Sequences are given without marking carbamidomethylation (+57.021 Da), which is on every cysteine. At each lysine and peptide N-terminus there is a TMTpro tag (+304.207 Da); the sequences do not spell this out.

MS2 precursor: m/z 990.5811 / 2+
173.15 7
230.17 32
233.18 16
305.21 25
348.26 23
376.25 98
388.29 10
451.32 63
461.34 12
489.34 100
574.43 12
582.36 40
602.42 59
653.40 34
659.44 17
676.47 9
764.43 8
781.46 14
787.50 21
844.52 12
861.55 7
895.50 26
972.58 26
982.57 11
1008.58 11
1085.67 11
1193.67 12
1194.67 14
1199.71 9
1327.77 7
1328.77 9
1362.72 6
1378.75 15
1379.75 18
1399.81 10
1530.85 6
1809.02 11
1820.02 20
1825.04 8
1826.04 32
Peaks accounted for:
mz,ion
305.21,whole tag
348.26,a(1)
376.25,b(1)
451.32,y(1)
461.34,a(2)
489.34,b(2)
574.43,a(3)
582.36,y(2)
602.42,b(3)
653.40,y(3)
659.44,b(4)
764.43,y(4)-NH3
781.46,y(4)
787.50,b(5)
844.52,b(6)
895.50,y(5)
972.58,b(7)
1008.58,y(6)
1085.67,b(8)
1193.67,y(8)
1194.67,y(8) 13C
1199.71,b(9)
1327.77,b(10)
1328.77,b(10) 13C
1378.75,y(10)
1379.75,y(10) 13C
Matches:
1) ALIGQGQLNQAMK (99%)
Modified residues: only the fixed ones
Elemental formula: C74[13C]14H152N20[15N]4O24S
Theoretical neutral mass: 1979.1483 Da
Precursor error: -0.3 ppm
Explained intensity: 79%
Bonds covered: 12 of 12
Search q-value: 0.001
Protein match: Signal recognition particle subunit SRP72 (SRP72, O76094)
Protein positions: 185-197
Termini: one end was not made by the enzyme

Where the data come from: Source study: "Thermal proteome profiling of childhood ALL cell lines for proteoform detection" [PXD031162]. The biological source of the sample is Homo sapiens. Sample conditions: material: cells; health: childhood B cell precursor acute lymphoblastic leukemia; extract: soluble protein after heat treatment; fraction: 56. Cleavage enzyme: trypsin. Measured on Q Exactive HF (HCD).